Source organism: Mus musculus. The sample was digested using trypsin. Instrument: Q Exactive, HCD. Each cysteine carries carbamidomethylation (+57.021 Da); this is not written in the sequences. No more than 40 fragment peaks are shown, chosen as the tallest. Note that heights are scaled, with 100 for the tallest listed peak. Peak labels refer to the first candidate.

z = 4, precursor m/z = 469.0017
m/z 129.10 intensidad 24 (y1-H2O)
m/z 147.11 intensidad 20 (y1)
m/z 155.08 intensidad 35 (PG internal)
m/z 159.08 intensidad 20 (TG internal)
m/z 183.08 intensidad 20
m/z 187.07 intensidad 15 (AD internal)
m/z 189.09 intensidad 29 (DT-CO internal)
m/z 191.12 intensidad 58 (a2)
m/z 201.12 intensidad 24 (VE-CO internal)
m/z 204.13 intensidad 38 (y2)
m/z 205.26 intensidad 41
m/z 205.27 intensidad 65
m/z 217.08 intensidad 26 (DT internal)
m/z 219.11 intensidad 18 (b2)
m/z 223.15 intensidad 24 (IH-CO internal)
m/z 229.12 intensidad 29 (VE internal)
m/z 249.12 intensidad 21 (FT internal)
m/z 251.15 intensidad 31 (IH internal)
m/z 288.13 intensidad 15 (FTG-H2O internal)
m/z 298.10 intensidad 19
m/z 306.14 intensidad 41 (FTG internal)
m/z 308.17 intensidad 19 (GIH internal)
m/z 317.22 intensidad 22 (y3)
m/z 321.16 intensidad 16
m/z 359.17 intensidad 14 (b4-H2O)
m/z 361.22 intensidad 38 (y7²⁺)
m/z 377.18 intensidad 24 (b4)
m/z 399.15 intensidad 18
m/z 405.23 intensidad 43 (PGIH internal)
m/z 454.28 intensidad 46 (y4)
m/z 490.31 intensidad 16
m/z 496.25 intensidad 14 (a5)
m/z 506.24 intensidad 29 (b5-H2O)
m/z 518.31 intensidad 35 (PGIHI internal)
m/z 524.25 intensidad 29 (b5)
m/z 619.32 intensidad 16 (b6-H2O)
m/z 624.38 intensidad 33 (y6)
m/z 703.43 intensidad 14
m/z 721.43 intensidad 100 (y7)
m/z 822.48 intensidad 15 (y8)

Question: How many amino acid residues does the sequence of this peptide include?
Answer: 18 amino acid residues.

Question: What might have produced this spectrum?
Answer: AFTGFIVEADTPGIHIGK, very strong, 99%

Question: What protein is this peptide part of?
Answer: Medium-chain specific acyl-CoA dehydrogenase, mitochondrial (Acadm, P45952), residues 218 to 235.

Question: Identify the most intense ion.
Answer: Ion y7 is the peak at m/z 721.43: the last 7 residues (PGIHIGK), charge 1+.